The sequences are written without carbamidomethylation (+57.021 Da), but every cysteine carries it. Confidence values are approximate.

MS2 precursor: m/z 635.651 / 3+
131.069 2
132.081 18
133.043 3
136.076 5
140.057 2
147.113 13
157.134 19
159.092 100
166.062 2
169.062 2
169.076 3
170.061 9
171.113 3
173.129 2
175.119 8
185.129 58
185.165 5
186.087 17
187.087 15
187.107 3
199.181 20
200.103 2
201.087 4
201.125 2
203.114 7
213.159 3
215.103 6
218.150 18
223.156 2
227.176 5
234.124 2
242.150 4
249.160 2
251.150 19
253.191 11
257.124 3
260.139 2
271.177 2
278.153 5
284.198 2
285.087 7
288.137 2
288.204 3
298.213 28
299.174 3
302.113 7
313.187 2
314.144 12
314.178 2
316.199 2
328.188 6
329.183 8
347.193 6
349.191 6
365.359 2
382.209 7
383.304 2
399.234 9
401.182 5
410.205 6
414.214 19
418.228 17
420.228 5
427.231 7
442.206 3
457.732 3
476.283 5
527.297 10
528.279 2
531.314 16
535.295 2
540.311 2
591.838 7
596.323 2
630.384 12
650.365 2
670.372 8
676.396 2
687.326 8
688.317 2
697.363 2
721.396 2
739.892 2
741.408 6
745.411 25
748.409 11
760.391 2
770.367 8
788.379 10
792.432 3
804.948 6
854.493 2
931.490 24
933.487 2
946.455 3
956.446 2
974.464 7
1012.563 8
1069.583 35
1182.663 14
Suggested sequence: LHYLCTWWDVLAEAK
ID confidence: very high
Other possibilities: none in contention
Modified residues: only the fixed ones; Elemental formula: C90H129N21O23S; Theoretical neutral mass: 1903.9291 Da; Bond coverage: 13 of 14; Protein match: Orotate phosphoribosyltransferase (pyrE, A1BAI8); Location: 181-195; Species: Paracoccus denitrificans; Measured neutral mass: 1903.931 Da
Assigned peaks: 159.09: W immonium; 745.41: y7; 931.49: y8; 251.15: b2; 414.21: b3; 218.15: y2; 418.23: y4; 531.31: y5; 147.11: y1; 630.38: y6; 788.38: b6; 527.30: b4; 329.18: y3-18; 770.37: b6-18; 687.33: b5; 974.46: b7; 347.19: y3; 328.19: internal DVL; 136.08: Y immonium; 401.18: internal WDV; 133.04: C(cam) immonium; 457.73: y8-17(2+); 284.20: internal VLA; 223.16: a2; 956.45: b7-18; 201.13: y2-17
Another precursor seems to contribute: IALIGAGQIGGTLAHLAAMK, charge 3, m/z 636.04; its peaks: 185.13: b2; 278.15: y2; 298.21: b3; 349.19: y3; 420.23: y4; 670.37: y6; 741.41: y7; 854.49: y8; 1012.56: y10; 1069.58: y11; 1182.66: y12

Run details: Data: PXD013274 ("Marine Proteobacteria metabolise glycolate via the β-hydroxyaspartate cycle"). The sample was sourced from Paracoccus denitrificans PD1222. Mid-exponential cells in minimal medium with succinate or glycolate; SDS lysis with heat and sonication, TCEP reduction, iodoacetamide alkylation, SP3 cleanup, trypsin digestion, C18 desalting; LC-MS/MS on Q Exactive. Sample conditions: strain: PD1222; material: cells; time: mid-exponential phase; extract: SDS lysate, tryptic peptides (SP3). Protease used: trypsin. Source instrument: Q Exactive.